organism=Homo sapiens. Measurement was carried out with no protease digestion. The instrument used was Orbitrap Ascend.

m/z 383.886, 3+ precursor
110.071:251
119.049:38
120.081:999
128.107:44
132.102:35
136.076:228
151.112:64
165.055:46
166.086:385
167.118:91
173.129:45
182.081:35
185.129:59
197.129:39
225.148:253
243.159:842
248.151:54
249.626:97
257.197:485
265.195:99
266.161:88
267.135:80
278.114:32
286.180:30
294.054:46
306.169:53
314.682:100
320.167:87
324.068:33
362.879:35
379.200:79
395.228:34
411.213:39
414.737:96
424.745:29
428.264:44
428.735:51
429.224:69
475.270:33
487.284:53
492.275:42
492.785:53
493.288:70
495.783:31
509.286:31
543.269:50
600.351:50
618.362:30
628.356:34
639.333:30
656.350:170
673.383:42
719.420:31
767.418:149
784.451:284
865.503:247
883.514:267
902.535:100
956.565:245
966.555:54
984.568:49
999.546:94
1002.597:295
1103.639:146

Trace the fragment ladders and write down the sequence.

Precursor record: m/z 383.886 | charge 3+ | neutral mass 1148.636 Da.

We read the b series from the N-terminus, starting from a proton (1.007):
b2 266.161: +265.154 = possibly H + K
b3 429.224: +163.063 = Y
b4 543.269: +114.045 = N
b5 656.350: +113.081 = L/I
b6 784.451: +128.101 = K
b7 883.514: +99.063 = V
b8 984.568: +101.054 = T
Last b ion to MH+ minus water: 147.06 = F

These singly charged ions give only part of the sequence: <gap 265.154>YNLKVTF. Mass does not tell L from I, so L stands for either.

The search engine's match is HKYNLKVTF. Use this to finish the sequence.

HK weighs 265.154, for the gap of 265.154.
The peptide's calculated mass is 1148.634 Da.

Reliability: confident, 99%
Ion assignments:
- imm. F, 120.081
- y1, 166.086
- b6, 784.451
- b7, 883.514
- imm. H, 110.071
- b7-H2O, 865.503
- a8, 956.565
- imm. Y, 136.076
- b5, 656.350
- b6-NH3, 767.418
- b2, 266.161
- b5-NH3++, 320.167
- y2, 267.135
- b3, 429.224
- b8-H2O, 966.555
- b2-H2O, 248.151
- b8++, 492.785
- b4, 543.269
- b8, 984.568
- b3-H2O, 411.213
- a5, 628.356
- internal-YN, 278.114